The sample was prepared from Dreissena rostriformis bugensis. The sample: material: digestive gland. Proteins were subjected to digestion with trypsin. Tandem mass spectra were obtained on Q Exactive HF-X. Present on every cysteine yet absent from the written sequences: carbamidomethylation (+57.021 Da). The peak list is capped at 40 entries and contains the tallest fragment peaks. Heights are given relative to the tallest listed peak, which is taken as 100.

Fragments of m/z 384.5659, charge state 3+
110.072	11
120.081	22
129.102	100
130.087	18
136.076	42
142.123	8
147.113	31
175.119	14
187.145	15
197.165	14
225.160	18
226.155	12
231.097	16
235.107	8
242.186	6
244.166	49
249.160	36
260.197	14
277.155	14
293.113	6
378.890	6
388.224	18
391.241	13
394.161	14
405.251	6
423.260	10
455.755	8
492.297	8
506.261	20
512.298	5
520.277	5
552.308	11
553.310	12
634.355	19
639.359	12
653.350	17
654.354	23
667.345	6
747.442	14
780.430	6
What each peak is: 147.113 is y1 +K, 244.166 is y2 +P, 506.261 is y4 +DF, 634.355 is y5 +K, 747.442 is y6 +I, 455.755 is y7++ +Y, 512.298 is y8++ +L, 242.186 is b2 +KL, 405.251 is b3 +Y, 129.102 is y1-H2O, 130.087 is y1-NH3, 226.155 is y2-H2O, 225.160 is b2-NH3, 388.224 is b3-NH3, 378.890 is precursor-NH3+++, 249.160 is LY-CO internal, 277.155 is LY internal, 520.277 is YIKD internal, 120.081 is imm(F), 136.076 is imm(Y)
Peptide: KLYIKDFPK (0.99)
Precursor error: +0.7 ppm; Share of listed intensity explained: 65%; Cleavages seen: 7 of 8